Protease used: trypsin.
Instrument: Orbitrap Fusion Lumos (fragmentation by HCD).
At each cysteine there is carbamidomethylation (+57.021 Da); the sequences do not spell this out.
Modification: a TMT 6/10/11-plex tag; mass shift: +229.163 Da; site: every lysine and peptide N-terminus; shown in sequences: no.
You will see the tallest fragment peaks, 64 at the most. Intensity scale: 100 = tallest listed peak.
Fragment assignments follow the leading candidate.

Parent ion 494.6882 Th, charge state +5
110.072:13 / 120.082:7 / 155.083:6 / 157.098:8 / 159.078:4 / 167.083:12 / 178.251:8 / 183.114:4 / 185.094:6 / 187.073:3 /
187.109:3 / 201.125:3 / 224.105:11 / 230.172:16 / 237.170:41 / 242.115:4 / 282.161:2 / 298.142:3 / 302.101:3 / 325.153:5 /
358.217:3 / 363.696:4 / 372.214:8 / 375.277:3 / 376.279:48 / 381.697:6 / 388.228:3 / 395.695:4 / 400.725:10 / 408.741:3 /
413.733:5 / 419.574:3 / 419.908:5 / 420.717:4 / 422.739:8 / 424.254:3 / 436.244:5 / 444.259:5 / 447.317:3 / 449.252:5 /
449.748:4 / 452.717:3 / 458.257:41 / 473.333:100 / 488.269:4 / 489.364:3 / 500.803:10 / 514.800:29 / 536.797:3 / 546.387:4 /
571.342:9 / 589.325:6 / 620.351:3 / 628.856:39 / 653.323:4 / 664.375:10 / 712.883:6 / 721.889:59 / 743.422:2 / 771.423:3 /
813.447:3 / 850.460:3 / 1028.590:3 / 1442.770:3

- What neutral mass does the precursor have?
  The neutral mass is 2468.405 Da, from (m/z − 1.00728) × 5.

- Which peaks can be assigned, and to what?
  110.072 imm H, 155.083 internal GP, 157.098 internal PS-CO, 159.078 internal TG, 167.083 internal PS-H2O, 183.114 internal VT-H2O, 185.094 internal PS, 187.073 internal DA, 201.125 internal VT, 224.105 internal GPS-H2O, 230.172 whole tag, 237.170 y2^2, 242.115 internal GPS, 282.161 b5^3, 302.101 internal DAD, 372.214 b4^2, 376.279 y1, 413.733 b5-H2O^2, 419.574 b9^3, 422.739 b5^2, 449.252 b6-H2O^2, 449.748 b6-NH3^2, 458.257 b6^2, 473.333 y2, 514.800 b7^2, 571.342 b8^2, 628.856 b9^2, 664.375 b10^2, 712.883 b11-H2O^2, 721.889 b11^2, 743.422 b4, 771.423 b12^2, 850.460 b14^2, 1028.590 b7, 1442.770 b11

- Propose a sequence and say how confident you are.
  RGYHTAILDADVTGPSIPK - very strong, 99%

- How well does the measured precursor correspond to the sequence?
  theoretical_mz=494.6831; error=+10.2 ppm.

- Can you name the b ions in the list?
  b4, b5, b6, b7, b8, b9, b10, b11, b12 and b14.